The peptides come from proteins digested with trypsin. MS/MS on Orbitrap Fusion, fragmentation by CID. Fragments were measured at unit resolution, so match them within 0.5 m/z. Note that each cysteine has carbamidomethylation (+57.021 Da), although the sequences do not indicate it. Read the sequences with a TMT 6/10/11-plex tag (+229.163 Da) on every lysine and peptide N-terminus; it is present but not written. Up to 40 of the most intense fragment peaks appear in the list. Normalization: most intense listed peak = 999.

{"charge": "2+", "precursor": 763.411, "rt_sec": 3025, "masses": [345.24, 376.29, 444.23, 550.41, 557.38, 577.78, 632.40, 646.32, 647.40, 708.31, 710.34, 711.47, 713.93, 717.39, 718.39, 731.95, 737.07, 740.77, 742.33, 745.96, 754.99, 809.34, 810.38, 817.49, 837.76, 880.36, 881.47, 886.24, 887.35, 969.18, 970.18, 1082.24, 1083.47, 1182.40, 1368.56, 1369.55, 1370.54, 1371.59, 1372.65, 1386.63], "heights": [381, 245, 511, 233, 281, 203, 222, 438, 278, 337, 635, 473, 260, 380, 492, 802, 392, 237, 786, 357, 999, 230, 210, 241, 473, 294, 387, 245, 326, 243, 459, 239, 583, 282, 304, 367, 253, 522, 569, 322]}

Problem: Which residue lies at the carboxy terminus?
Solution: It is lysine (K).

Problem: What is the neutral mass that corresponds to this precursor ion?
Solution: 1524.807 Da, from (m/z − 1.00728) × 2.

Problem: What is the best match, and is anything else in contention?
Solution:
1. DVLCVCSSK (prob. 99%)

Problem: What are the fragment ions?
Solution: y1 (376.29); y3 (550.41); y4 (710.34); y5 (809.34); y6 (969.18); y7 (1082.24); b1 (345.24); b2 (444.23); b3 (557.38); b4 (717.39)

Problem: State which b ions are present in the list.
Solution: b1, b2, b3 and b4.